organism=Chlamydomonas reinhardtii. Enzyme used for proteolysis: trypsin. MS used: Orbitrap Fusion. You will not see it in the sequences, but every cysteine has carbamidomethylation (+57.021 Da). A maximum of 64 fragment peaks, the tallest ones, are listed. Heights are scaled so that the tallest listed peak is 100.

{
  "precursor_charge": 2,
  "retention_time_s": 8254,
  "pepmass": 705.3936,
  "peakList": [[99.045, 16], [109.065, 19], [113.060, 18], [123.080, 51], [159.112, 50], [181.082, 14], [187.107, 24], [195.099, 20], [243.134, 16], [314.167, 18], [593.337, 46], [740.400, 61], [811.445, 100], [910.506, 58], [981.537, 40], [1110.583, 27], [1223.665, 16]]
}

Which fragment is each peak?
593.337 y5, 740.400 y6, 811.445 y7, 910.506 y8, 981.537 y9, 1110.583 y10, 1223.665 y11, 187.107 b2, 159.112 a2, 314.167 internal-LEA

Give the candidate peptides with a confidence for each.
{"SVLEAVAFGTFLR": "confident"}

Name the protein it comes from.
Uncharacterized protein (CHLRE_12g510000v5, A0A2K3D2N5), residues 425 to 437.

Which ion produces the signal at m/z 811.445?
The ion at m/z 811.445 is y7, corresponding to the last 7 residues (AFGTFLR), charge 1+.

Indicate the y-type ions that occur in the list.
y5, y6, y7, y8, y9, y10 and y11.

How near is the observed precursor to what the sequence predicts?
The calculated m/z comes out at 705.3930, for an error of +0.8 ppm.